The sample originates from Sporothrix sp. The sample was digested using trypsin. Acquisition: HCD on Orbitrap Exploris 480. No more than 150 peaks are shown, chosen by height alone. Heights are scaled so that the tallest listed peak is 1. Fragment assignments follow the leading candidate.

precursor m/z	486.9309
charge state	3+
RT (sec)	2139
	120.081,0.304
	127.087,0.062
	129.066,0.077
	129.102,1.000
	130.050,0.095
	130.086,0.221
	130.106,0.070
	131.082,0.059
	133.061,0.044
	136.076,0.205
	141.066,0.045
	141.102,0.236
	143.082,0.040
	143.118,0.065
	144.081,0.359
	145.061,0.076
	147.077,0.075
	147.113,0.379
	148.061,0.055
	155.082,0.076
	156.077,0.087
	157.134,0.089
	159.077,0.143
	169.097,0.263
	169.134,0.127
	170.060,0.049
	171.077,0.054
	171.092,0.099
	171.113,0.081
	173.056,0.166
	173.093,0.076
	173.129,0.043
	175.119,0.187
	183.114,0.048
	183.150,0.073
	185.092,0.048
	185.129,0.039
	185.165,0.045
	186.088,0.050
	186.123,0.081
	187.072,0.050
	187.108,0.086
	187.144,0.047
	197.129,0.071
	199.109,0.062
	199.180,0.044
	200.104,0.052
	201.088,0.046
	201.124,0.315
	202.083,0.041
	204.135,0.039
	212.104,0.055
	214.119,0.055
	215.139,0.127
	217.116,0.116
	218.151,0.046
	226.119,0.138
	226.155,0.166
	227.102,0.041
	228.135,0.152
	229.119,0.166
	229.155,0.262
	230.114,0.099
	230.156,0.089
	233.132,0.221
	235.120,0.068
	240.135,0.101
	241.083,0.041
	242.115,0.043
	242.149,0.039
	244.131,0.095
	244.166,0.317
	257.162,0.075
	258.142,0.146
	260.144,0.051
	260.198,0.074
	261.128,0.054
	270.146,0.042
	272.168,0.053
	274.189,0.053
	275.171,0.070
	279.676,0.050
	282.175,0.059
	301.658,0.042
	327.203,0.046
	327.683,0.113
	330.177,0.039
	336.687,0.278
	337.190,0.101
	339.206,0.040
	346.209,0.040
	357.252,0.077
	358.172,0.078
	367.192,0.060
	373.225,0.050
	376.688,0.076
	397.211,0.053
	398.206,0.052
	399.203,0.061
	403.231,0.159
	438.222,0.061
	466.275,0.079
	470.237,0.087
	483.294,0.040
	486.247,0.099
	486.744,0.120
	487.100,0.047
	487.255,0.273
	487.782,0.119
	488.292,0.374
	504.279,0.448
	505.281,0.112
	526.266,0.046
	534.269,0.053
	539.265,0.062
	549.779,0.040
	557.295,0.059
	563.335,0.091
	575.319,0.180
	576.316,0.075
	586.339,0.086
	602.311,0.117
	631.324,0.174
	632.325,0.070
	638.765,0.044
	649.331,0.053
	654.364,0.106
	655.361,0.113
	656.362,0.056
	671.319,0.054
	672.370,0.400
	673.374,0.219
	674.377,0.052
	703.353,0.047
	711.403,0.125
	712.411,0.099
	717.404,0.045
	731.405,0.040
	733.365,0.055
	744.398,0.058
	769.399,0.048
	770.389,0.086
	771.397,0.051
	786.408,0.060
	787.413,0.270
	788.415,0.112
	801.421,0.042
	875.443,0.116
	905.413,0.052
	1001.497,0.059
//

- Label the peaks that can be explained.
  129.10 → y1-H2O
130.09 → y1-NH3
130.11 → y1-H2O M+1
147.11 → y1
212.10 → int ATG-H2O
230.11 → int ATG
244.13 → y5-NH3 2+
257.16 → y2-H2O
258.14 → y2-NH3
260.14 → b2
270.15 → int PAT
275.17 → y2
327.20 → int LNV
327.68 → y7-H2O 2+
336.69 → y7 2+
337.19 → y7 2+ M+1
346.21 → y3
358.17 → int TGAQ
373.23 → b3
398.21 → int VSNP
403.23 → y4
470.24 → b4-NH3
504.28 → y5
505.28 → y5 M+1
526.27 → int PATGAQ
557.30 → b11 2+
575.32 → y6
586.34 → b5
654.36 → y7-H2O
655.36 → b6-H2O
656.36 → b6-H2O M+1
672.37 → y7
673.37 → y7 M+1
674.38 → y7 M+2
769.40 → b7-H2O
770.39 → b7-NH3
771.40 → b7-NH3 M+1
786.41 → y8
787.41 → b7
788.42 → b7 M+1

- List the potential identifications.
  {"MKLNVSNPATGAQK": 0.99}

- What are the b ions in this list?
  b2, b3, b5, b7 and b11.

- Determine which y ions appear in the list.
  y1, y2, y3, y4, y5, y6, y7 and y8.